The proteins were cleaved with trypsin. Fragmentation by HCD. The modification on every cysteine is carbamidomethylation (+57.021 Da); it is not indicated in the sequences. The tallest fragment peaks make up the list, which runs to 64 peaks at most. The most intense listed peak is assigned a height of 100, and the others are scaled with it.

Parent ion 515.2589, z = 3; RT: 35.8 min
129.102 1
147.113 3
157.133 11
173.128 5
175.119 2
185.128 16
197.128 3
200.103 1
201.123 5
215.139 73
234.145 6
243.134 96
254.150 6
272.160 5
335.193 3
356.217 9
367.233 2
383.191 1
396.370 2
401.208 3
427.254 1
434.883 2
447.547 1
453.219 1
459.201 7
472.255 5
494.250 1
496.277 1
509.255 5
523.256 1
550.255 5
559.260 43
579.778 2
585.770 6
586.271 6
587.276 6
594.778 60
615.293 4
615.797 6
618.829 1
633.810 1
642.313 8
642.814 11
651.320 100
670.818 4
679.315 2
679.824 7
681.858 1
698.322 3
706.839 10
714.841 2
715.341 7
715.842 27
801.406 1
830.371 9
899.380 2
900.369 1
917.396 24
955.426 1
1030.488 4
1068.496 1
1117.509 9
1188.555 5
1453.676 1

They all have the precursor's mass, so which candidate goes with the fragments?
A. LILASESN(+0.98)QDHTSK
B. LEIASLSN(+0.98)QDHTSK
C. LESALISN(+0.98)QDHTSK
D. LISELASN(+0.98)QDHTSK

It is B, LEIASLSN(+0.98)QDHTSK. The matched b and y ions number 10 for A, 19 for B, 14 for C and 10 for D.

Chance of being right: 95%
Alternatives: LEIASLSNQ(+0.98)DHTSK, probability 5%
Peak annotations for the leading candidate: 147.113: y(1) +K | 234.145: y(2) +S | 335.193: y(3) +T | 472.255: y(4) +H | 587.276: y(5) +D | 715.341: y(6) +Q | 830.371: y(7) +N(+0.98) | 917.396: y(8) +S | 459.201: y(8)²⁺ | 1030.488: y(9) +L | 1117.509: y(10) +S | 559.260: y(10)²⁺ | 1188.555: y(11) +A | 594.778: y(11)²⁺ | 651.320: y(12)²⁺ +I | 715.842: y(13)²⁺ +E | 243.134: b(2) +LE | 356.217: b(3) +I | 427.254: b(4) +A | 129.102: y(1)-H2O | 899.380: y(8)-H2O | 900.369: y(8)-NH3 | 550.255: y(10)-H2O²⁺ | 585.770: y(11)-H2O²⁺ | 586.271: y(11)-NH3²⁺ | 642.313: y(12)-H2O²⁺ | 642.814: y(12)-NH3²⁺ | 706.839: y(13)-H2O²⁺ | 496.277: b(5)-H2O | 215.139: a(2) | 509.255: parent-H2O³⁺ | 157.133: int IA-CO | 173.128: int SL-CO | 185.128: int IA | 201.123: int SL | 254.150: int IAS-H2O | 272.160: int IAS